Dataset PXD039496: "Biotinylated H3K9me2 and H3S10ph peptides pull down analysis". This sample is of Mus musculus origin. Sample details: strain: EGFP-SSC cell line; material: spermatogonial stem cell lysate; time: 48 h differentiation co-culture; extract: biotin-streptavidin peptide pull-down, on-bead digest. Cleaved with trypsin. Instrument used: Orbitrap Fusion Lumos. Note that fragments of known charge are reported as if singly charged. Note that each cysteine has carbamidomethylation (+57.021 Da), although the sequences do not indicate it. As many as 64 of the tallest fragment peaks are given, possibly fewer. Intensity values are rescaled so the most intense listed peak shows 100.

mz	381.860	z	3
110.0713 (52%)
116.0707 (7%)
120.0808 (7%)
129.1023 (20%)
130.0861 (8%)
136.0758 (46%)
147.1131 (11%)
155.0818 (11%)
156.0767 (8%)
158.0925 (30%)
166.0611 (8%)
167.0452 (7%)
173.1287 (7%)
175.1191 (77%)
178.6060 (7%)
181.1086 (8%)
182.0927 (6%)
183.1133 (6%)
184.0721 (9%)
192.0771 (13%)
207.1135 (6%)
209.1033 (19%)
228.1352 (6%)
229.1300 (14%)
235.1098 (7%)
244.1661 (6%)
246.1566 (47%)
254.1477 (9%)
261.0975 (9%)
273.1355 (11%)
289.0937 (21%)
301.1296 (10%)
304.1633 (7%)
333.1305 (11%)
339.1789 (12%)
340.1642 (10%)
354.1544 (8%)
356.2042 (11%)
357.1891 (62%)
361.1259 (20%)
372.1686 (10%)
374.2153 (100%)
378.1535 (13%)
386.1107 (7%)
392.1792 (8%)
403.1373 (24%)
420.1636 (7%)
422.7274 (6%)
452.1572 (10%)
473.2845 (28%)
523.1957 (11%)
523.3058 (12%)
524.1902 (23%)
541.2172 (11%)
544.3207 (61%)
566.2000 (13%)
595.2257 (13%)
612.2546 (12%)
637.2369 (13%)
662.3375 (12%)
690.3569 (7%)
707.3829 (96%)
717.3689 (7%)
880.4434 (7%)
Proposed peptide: NNAHYAVQAR
Certainty: near certain
Calculated monoisotopic mass: 1142.5581 Da
Backbone bonds with an ion: 7 of 9
Protein match: GTP-binding protein 4 (Gtpbp4, Q99ME9)
Organism: Mus musculus
Measured neutral mass: 1142.558 Da
Order not shown by the fragments: N1-A3
Assignments: 110.0713 -> imm(H), 136.0758 -> imm(Y), 158.0925 -> y(1)-NH3, 175.1191 -> y(1), 181.1086 -> internal AH-CO, 207.1135 -> internal YA-CO, 209.1033 -> internal AH, 228.1352 -> internal VQ, 229.1300 -> y(2)-NH3, 235.1098 -> internal YA, 246.1566 -> y(2), 273.1355 -> internal HY-CO, 301.1296 -> internal HY, 356.2042 -> y(3)-H2O, 357.1891 -> y(3)-NH3, 372.1686 -> internal AHY, 374.2153 -> y(3), 420.1636 -> b(4)-NH3, 422.7274 -> y(7)++, 473.2845 -> y(4), 544.3207 -> y(5), 690.3569 -> y(6)-NH3, 707.3829 -> y(6)